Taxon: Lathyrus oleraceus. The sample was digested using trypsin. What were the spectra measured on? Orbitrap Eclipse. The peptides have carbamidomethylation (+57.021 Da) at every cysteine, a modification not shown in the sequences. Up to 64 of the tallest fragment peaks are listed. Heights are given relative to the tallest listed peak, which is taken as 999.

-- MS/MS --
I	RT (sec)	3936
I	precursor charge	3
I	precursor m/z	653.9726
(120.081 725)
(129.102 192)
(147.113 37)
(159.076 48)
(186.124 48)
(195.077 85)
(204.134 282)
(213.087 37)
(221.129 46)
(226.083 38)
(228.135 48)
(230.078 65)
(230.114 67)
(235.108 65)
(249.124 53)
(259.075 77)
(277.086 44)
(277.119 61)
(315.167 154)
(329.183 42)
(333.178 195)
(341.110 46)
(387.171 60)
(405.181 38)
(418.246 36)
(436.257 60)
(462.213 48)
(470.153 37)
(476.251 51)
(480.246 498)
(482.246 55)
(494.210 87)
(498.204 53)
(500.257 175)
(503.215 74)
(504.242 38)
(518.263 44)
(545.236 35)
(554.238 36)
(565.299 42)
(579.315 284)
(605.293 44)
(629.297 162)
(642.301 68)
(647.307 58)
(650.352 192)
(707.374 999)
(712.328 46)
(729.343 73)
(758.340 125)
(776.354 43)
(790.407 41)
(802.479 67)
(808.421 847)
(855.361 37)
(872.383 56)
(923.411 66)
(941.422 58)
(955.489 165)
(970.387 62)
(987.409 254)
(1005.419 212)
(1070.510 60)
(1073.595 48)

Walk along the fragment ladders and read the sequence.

Precursor m/z 653.9726, charge 3+, neutral mass 1958.896 Da.

y series | from C-terminus | start H2O + H+ (19.018):
y1 147.113: +128.095 = K
y2 204.134: +57.021 = G
y3 333.178: +129.044 = E
y4 480.246: +147.068 = F
y5 579.315: +99.069 = V
y6 650.352: +71.037 = A
y7 707.374: +57.022 = G
y8 808.421: +101.047 = T
y9 955.489: +147.068 = F
y10 1070.510: +115.021 = D
Mass difference, last y ion to MH+: 889.39 = an unassigned stretch

b series, N-terminal end first, starting from the mass of a proton (1.007):
b2 277.086: +276.079 = perhaps E + M(+15.99) (order unknown)
b3 405.181: +128.095 = K
b4 518.263: +113.082 = L/I
b5 647.307: +129.044 = E
b6 776.354: +129.047 = E
b8 1005.419: +229.065 = perhaps D + N (order unknown)

Joining the ladders at b 776.354 and y 1070.510: 114.05 = N

From these steps alone: [276.079]KLEENDFTGAVFEGK. Each L may be isoleucine.

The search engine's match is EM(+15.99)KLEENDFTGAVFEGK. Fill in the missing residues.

EM(+15.99) accounts for the 276.079 gap (calc. 276.078).
Whole peptide: calculated 1958.893 Da, measured 1958.896.

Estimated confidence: secure
Peak assignments: 707.374 is y7 | 808.421 is y8 | 120.081 is imm. F | 480.246 is y4 | 579.315 is y5 | 204.134 is y2 | 987.409 is b8-18 | 1005.419 is b8 | 333.178 is y3 | 650.352 is y6 | 129.102 is y1-18 | 500.257 is b4-18 | 955.489 is y9 | 629.297 is b5-18 | 315.167 is y3-18 | 758.340 is b6-18 | 494.210 is b8-18^2 | 259.075 is b2-18 | 503.215 is b8^2 | 230.114 is internal TGA | 230.078 is internal ND | 277.119 is internal FE | 387.171 is b3-18 | 1070.510 is y10 | 941.422 is b8-64 | 647.307 is b5 | 872.383 is b7-18 | 249.124 is internal FT | 159.076 is internal TG | 186.124 is y2-18 | 228.135 is internal GAV | 221.129 is internal FT-28 | 277.086 is b2 | 518.263 is b4 | 776.354 is b6 | 329.183 is internal TGAV | 790.407 is y8-18 | 405.181 is b3 | 147.113 is y1 | 213.087 is b2-64